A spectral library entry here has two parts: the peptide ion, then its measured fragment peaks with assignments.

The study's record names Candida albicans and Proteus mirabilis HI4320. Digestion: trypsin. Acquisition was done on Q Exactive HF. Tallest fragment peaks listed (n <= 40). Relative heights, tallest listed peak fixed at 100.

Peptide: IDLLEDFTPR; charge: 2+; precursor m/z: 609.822
* [120.081,57%] <imm F>
* [129.102,44%]
* [145.759,25%]
* [170.936,25%]
* [175.119,39%] <y1>
* [183.114,33%]
* [199.179,33%] <int LL-CO>
* [201.124,62%] <a2>
* [227.176,34%] <int LL>
* [229.118,100%] <b2>
* [255.145,70%] <y2-NH3>
* [272.171,37%] <y2>
* [274.280,26%]
* [302.803,91%]
* [381.819,23%]
* [520.288,77%] <y4>
* [635.313,61%] <y5>
* [764.356,73%] <y6>
* [877.441,41%] <y7>
* [1105.559,30%] <y9>
Estimated probability: 99%

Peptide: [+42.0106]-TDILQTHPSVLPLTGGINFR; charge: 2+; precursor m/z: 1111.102
* [120.081,7%] <imm F>
* [129.102,5%]
* [136.076,6%]
* [175.119,9%] <y1>
* [185.092,5%] <int PS>
* [201.123,10%]
* [211.119,6%] <int TH-CO>
* [212.102,6%] <int QT-H2O>
* [230.112,5%] <int QT>
* [235.119,11%] <int HP>
* [239.113,10%] <int TH>
* [241.081,11%] <b2-H2O>
* [242.150,8%] <int LQ>
* [284.160,7%] <int PSV>
* [322.187,4%] <y2>
* [325.186,9%] <int LQT-H2O>
* [326.171,5%]
* [343.197,6%] <int LQT>
* [344.181,33%] <a3>
* [372.176,100%] <b3>
* [419.205,5%] <y3-NH3>
* [485.260,49%] <b4>
* [663.353,6%] <y6>
* [696.355,9%] <b6-H2O>
* [714.369,13%] <b6>
* [715.362,5%]
* [833.406,6%] <b7-H2O>
* [851.426,6%] <b7>
* [957.517,4%] <y9-NH3>
* [974.542,36%] <y9>
* [1087.622,15%] <y10>
* [1248.648,6%]
* [1273.740,9%] <y12>
* [1274.718,5%]
* [1352.760,5%] <y13-H2O>
* [1353.750,5%] <y13-NH3>
* [1370.775,74%] <y13>
* [1507.843,12%] <y14>
* [1608.878,8%] <y15>
* [1736.933,5%] <y16>
Estimated probability: 99%

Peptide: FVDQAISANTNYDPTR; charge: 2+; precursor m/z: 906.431
* [120.081,42%] <imm F>
* [133.061,5%]
* [175.119,12%] <y1>
* [200.103,4%] <int QA>
* [216.099,2%] <int NT>
* [219.113,4%]
* [219.149,33%] <a2>
* [227.067,3%]
* [244.093,26%] <int DQ>
* [245.166,4%]
* [247.144,17%] <b2>
* [273.160,3%]
* [298.104,5%]
* [311.183,4%]
* [313.187,4%] <int QAI>
* [315.130,27%] <int DQA>
* [332.198,2%]
* [343.163,6%] <int VDQ>
* [355.209,3%] <y3-H2O>
* [356.193,9%] <y3-NH3>
* [362.172,10%] <b3>
* [373.219,100%] <y3>
* [379.200,6%]
* [414.198,6%] <int VDQA>
* [462.198,3%]
* [488.251,5%] <y4>
* [490.231,4%] <b4>
* [516.245,4%]
* [544.248,3%] <b5-NH3>
* [561.269,8%] <b5>
* [651.304,2%] <y5>
* [765.358,2%] <y6>
* [866.402,5%] <y7>
* [980.451,9%] <y8>
* [1051.478,9%] <y9>
* [1121.487,4%] <y10-NH3>
* [1138.513,32%] <y10>
* [1251.599,14%] <y11>
* [1322.631,7%] <y12>
* [1566.719,3%]
Estimated probability: 99%

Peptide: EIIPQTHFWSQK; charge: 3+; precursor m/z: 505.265
* [120.081,50%] <imm F>
* [129.066,27%]
* [129.102,85%] <y1-H2O>
* [130.065,20%]
* [130.087,36%] <y1-NH3>
* [136.076,23%]
* [147.112,32%] <y1>
* [159.092,34%] <imm W>
* [159.113,32%]
* [185.164,81%]
* [197.128,45%]
* [199.108,51%]
* [199.180,42%]
* [204.135,19%]
* [208.791,19%]
* [215.138,100%] <a2>
* [225.122,18%] <b2-H2O>
* [226.119,51%]
* [227.102,21%]
* [227.176,18%]
* [239.113,23%]
* [243.135,30%] <b2>
* [249.440,15%]
* [258.145,27%] <y2-NH3>
* [275.169,21%] <y2>
* [285.136,34%]
* [307.927,16%]
* [327.165,19%] <int PQT>
* [341.146,35%]
* [351.202,29%]
* [362.205,31%] <y3>
* [429.247,59%]
* [464.229,22%]
* [488.258,42%]
* [548.278,32%] <y4>
* [557.301,26%]
* [661.670,18%]
* [664.480,18%]
* [695.343,30%] <y5>
* [933.464,21%] <y7>
Estimated probability: 99%